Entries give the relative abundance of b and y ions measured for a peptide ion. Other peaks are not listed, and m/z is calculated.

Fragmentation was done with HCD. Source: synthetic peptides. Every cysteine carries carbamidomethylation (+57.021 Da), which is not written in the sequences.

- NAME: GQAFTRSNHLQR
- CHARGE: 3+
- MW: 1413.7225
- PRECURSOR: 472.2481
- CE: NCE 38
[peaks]
  754.395/11 = y6
  615.329/100 = y10++
  579.810/61 = y9++
  553.320/11 = y4
  506.276/29 = y8++
  416.262/23 = y3
  303.178/24 = y2
  186.087/39 = b2
  175.119/61 = y1

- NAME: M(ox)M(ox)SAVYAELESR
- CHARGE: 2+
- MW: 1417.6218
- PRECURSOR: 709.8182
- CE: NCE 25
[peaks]
  1271.594/6 = y11
  1157.485/2 = b10
  1124.558/67 = y10
  1037.526/33 = y9
  966.489/56 = y8
  915.359/4 = b8
  867.421/100 = y7
  786.316/5 = b7
  715.279/8 = b6
  704.357/39 = y6
  633.320/19 = y5
  552.216/29 = b5
  504.278/17 = y4
  453.147/25 = b4
  391.194/10 = y3
  382.110/9 = b3
  295.078/46 = b2
  262.151/12 = y2
  175.119/2 = y1

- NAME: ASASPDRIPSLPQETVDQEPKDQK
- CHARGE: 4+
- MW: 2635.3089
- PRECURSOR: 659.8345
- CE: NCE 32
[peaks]
  1541.744/3 = y13
  1449.733/1 = b14
  1444.691/2 = y12
  1316.633/11 = y11
  1187.590/15 = y10
  1160.593/2 = y20++
  1095.579/43 = b11
  1086.543/15 = y9
  987.474/33 = y8
  982.495/23 = b10
  976.502/2 = y17++
  919.960/6 = y16++
  872.447/12 = y7
  871.434/1 = y15++
  855.765/3 = y23+++
  827.918/4 = y14++
  826.754/10 = y22+++
  825.428/2 = b16++
  803.075/14 = y21+++
  798.410/15 = b8
  774.064/30 = y20+++
  771.376/100 = y13++
  744.389/11 = y6
  722.849/11 = y12++
  703.371/2 = y18+++
  685.326/6 = b7
  658.820/20 = y11++
  615.346/67 = y5
  613.643/2 = y16+++
  594.299/13 = y10++
  552.281/3 = y14+++
  548.293/3 = b11++
  543.775/6 = y9++
  518.293/3 = y4
  514.586/71 = y13+++
  494.241/8 = y8++
  491.751/5 = b10++
  448.235/2 = b9++
  436.727/9 = y7++
  399.709/2 = b8++
  390.198/10 = y3
  343.167/1 = b7++
  317.146/15 = b4
  308.177/6 = y5++
  275.171/37 = y2
  230.114/10 = b3
  159.076/43 = b2
  147.113/8 = y1

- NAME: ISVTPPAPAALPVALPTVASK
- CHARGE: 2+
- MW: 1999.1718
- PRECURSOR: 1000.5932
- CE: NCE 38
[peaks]
  1599.947/7 = y17
  1502.894/4 = y16
  1405.841/3 = y15
  1334.804/11 = y14
  1166.714/2 = y12
  1095.677/9 = y11
  982.593/48 = y10
  800.477/24 = y17++
  786.472/17 = y8
  715.435/18 = y7
  666.382/4 = b7
  602.351/100 = y6
  404.250/11 = y4
  401.239/11 = b4
  305.182/31 = y3
  300.192/4 = b3
  234.145/28 = y2
  201.123/36 = b2
  147.113/12 = y1

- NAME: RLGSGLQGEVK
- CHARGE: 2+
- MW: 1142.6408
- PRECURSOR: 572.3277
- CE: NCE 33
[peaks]
  997.543/23 = b10
  898.474/100 = b9
  769.432/17 = b8
  712.410/24 = b7
  584.352/26 = b6
  449.741/12 = b9++
  432.245/14 = y4
  385.219/14 = b8++
  246.181/52 = y2
  147.113/72 = y1

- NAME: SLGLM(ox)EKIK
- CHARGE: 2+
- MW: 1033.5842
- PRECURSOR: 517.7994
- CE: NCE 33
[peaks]
  947.559/1 = y8
  888.486/5 = b8
  834.475/100 = y7
  777.454/9 = y6
  775.402/2 = b7
  664.370/26 = y5
  647.307/1 = b6
  517.334/13 = y4
  474.283/16 = y8++
  417.741/32 = y7++
  389.231/5 = y6++
  388.292/9 = y3
  371.229/4 = b4
  332.689/4 = y5++
  260.197/7 = y2
  258.145/24 = b3
  201.123/32 = b2
  147.113/16 = y1

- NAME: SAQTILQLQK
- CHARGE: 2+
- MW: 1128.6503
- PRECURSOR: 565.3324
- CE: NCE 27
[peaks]
  983.552/1 = b9
  971.588/16 = y8
  855.493/3 = b8
  843.530/87 = y7
  742.482/43 = y6
  629.398/100 = y5
  614.351/5 = b6
  521.816/2 = y9++
  516.314/39 = y4
  501.267/11 = b5
  486.298/23 = y8++
  388.255/27 = y3
  388.183/24 = b4
  371.745/2 = y6++
  315.203/2 = y5++
  287.135/22 = b3
  275.171/15 = y2
  159.076/38 = b2
  147.113/22 = y1

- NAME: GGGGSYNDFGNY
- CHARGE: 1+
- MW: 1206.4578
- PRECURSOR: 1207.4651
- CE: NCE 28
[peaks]
  1150.444/2 = y11
  1093.422/7 = y10
  1036.401/4 = y9
  1026.391/29 = b11
  979.379/2 = y8
  912.348/27 = b10
  892.347/14 = y7
  855.327/62 = b9
  729.284/35 = y6
  708.258/100 = b8
  615.241/15 = y5
  593.231/39 = b7
  500.214/25 = y4
  479.188/32 = b6
  353.146/10 = y3
  316.125/26 = b5
  296.124/14 = y2
  229.093/8 = b4
  182.081/2 = y1
  172.072/6 = b3

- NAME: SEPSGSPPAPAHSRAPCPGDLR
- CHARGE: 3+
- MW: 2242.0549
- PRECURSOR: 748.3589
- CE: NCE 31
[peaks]
  1013.997/30 = y20++
  965.471/25 = y19++
  921.955/25 = y18++
  893.444/10 = y17++
  885.425/2 = y8
  849.928/100 = y16++
  801.402/29 = y15++
  752.875/2 = y14++
  717.357/11 = y13++
  633.312/2 = y11++
  564.783/3 = y10++
  557.304/2 = y5
  545.220/4 = b6
  288.203/37 = y2
  217.082/9 = b2
  175.119/5 = y1

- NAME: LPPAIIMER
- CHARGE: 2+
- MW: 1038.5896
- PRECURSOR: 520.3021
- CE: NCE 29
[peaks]
  926.513/3 = y8
  829.460/100 = y7
  732.407/8 = y6
  661.370/6 = y5
  548.286/6 = y4
  492.318/1 = b5
  463.760/98 = y8++
  435.202/2 = y3
  415.234/17 = y7++
  379.234/2 = b4
  308.197/1 = b3
  304.162/1 = y2
  211.144/18 = b2
  175.119/3 = y1

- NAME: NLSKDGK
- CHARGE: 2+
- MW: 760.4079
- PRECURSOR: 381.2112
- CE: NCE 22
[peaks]
  647.372/12 = y6
  558.288/33 = b5
  534.288/100 = y5
  447.256/5 = y4
  324.190/15 = y6++
  319.161/6 = y3
  315.166/1 = b3
  267.648/1 = y5++
  228.134/23 = b2
  204.134/42 = y2
  147.113/2 = y1

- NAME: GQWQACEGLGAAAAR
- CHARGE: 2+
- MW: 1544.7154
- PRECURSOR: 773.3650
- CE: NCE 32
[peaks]
  1360.643/16 = y13
  1174.563/37 = y12
  1158.500/5 = b11
  1046.505/100 = y11
  1030.441/2 = b9
  975.468/73 = y10
  860.336/1 = b7
  815.437/31 = y9
  731.293/1 = b6
  686.394/43 = y8
  680.825/9 = y13++
  629.373/12 = y7
  587.785/1 = y12++
  571.262/8 = b5
  516.289/35 = y6
  500.225/4 = b4
  459.267/7 = y5
  388.230/13 = y4
  372.167/16 = b3
  317.193/11 = y3
  246.156/7 = y2
  186.087/35 = b2
  175.119/10 = y1